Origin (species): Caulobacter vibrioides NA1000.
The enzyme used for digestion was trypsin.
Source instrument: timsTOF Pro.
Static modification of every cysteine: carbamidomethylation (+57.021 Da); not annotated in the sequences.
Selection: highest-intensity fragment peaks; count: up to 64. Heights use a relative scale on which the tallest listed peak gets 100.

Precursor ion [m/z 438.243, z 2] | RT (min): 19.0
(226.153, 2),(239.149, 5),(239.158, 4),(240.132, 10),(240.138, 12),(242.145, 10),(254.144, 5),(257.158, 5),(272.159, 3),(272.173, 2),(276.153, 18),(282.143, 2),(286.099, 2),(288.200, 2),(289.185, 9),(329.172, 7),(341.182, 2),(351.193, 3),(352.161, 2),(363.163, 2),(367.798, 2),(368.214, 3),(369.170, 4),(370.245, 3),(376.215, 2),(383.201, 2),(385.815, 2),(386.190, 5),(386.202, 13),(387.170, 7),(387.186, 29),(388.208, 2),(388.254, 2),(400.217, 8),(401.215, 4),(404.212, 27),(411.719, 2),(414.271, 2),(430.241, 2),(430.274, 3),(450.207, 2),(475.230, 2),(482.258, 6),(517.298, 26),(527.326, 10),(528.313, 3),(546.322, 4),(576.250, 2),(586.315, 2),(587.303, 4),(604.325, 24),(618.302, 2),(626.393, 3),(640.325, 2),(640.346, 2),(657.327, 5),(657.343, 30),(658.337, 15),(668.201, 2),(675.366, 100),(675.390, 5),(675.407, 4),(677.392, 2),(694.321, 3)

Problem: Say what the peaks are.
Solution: y6 (675.37); y3-NH3 (387.19); y3 (404.21); y4 (517.30); y5 (604.33); y2 (276.15); y6-NH3 (658.34); y3-H2O (386.20); ASIQ internal (400.22); QK internal (257.16); y5-NH3 (587.30); b3 (272.16); IQK internal (370.25); b4-H2O (341.18); y5-H2O (586.32)

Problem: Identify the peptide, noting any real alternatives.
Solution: SIASIQKE
How sure: near certain

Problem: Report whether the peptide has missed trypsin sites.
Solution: 1, C-terminal to K7.

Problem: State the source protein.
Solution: Amino acid permease (CCNA_01242, A0A0H3C7N3), residues 11 to 18.